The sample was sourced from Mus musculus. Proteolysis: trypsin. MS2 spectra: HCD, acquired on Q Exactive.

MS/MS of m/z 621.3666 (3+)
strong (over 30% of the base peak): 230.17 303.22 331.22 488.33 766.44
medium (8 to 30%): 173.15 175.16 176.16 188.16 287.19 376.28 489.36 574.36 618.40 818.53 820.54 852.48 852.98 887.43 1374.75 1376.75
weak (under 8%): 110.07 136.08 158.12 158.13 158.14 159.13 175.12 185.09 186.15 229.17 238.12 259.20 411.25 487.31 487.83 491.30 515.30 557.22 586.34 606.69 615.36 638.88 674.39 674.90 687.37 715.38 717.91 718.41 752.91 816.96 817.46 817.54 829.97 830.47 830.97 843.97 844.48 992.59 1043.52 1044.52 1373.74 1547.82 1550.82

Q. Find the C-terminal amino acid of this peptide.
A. Lysine [K].

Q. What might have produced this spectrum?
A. (+229.16)-TPSAEGDK(+229.16)ELK(+229.16) [0.99]

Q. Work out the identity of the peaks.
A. 230.17 (intact tag); 488.33 (y4++); 331.22 (b1); 766.44 (y10++); 303.22 (a1); 376.28 (y1); 574.36 (y6++); 489.36 (y2); 887.43 (b7); 618.40 (y3); 687.37 (b9++); 715.38 (b5); 615.36 (precursor-H2O+++); 1373.74 (b9); 557.22 (internal PSAEGD); 718.41 (y9++ isotope); 586.34 (b4); 638.88 (y7++); 487.31 (a3); 185.09 (internal PS); 674.90 (y8++ isotope); 674.39 (y8++); 717.91 (y9++); 515.30 (b3)

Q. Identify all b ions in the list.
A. b1, b3, b4, b5, b7 and b9.